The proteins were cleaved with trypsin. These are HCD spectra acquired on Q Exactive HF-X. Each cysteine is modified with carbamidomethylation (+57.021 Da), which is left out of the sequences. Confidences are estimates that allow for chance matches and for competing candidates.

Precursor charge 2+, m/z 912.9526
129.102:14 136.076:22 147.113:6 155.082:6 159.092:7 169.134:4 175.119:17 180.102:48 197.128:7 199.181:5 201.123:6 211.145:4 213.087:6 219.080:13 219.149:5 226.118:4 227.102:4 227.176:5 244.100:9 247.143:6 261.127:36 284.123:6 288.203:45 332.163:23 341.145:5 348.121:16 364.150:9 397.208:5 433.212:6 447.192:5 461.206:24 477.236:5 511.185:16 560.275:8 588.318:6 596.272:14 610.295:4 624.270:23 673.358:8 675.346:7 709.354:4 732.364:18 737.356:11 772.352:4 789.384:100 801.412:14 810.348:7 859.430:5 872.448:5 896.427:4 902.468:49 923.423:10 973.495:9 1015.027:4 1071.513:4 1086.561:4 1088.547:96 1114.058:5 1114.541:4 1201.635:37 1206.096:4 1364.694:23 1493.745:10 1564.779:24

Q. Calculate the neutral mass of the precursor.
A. 1823.891 Da, obtained as 2 × (m/z − 1.00728).

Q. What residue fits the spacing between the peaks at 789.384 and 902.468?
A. Gap of 113.084 observed, consistent with residue mass 113.084 for leucine or isoleucine (L/I).

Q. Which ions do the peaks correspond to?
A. 175.119 y_1+ +R; 288.203 y_2+ +L; 675.346 y_6+; 732.364 y_7+ +G; 789.384 y_8+ +G; 902.468 y_9+ +I; 1088.547 y_10+ +W; 1201.635 y_11+ +I; 1364.694 y_12+ +Y; 1493.745 y_13+ +E; 1564.779 y_14+ +A; 261.127 b_2+ +IM[Oxidation]; 332.163 b_3+ +A; 461.206 b_4+ +E; 624.270 b_5+ +Y; 737.356 b_6+ +I; 772.352 y_8-NH3+; 1071.513 y_10-NH3+; 197.128 b_2-CH4SO+; 397.208 b_4-CH4SO+; 560.275 b_5-CH4SO+; 673.358 b_6-CH4SO+; 859.430 b_7-CH4SO+; 1086.561 b_10-CH4SO+; 433.212 a_4+; 596.272 a_5+; 709.354 a_6+; 219.080 internal-M[Oxidation]A; 348.121 internal-M[Oxidation]AE; 364.150 internal-AEY; 477.236 internal-AEYI; 511.185 internal-M[Oxidation]AEY; 136.076 imm Y; 159.092 imm W

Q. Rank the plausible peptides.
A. IM[Oxidation]AEYIWIGGSGQDLR
Reliability: very high, 99%

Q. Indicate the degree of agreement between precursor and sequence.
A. The calculated m/z comes out at 912.9511, for an error of +1.7 ppm.

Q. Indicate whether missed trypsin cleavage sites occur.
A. Zero missed sites.

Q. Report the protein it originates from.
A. Glutamine synthetase (Esi_0188_0004, D7FPA6), residues 29 to 44.

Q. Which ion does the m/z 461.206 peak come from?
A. The ion b_4+ accounts for m/z 461.206: the first 4 residues (IMAE), charge 1+.